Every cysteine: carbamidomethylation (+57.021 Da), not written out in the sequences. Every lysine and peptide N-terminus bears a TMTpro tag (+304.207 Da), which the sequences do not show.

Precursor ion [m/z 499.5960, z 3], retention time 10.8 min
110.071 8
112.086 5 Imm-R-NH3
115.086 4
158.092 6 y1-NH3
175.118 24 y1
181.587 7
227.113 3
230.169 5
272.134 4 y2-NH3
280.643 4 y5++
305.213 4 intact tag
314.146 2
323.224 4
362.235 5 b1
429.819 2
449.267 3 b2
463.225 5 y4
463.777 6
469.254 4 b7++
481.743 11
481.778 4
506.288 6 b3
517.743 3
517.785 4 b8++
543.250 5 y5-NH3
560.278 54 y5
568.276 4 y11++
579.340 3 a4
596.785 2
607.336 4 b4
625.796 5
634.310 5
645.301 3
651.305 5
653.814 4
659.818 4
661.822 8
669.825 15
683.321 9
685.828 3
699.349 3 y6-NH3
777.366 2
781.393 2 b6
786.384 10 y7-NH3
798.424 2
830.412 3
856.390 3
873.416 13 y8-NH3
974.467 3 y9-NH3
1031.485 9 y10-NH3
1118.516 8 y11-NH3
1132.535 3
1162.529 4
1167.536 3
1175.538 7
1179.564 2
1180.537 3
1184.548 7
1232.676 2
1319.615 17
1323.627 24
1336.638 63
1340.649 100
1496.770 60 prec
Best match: GSGTSSRPSSNR
Certainty: very strong
Alternative assignments: -
Modifications: only the fixed ones; Theoretical neutral mass: 1495.7664 Da; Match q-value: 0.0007; From protein: Vimentin (Vim, P20152); Precursor neutral mass: 1495.766 Da; Termini: one end was not made by the enzyme

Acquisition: Sample source (organism): Mus musculus. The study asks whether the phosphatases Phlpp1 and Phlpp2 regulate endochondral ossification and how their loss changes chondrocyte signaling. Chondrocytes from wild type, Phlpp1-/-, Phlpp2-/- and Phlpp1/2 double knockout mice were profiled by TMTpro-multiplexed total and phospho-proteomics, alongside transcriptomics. Experimental condition: material: chondrocytes; extract: total protein (unenriched); fraction: 04. enzyme=trypsin. Run on Orbitrap Fusion Lumos.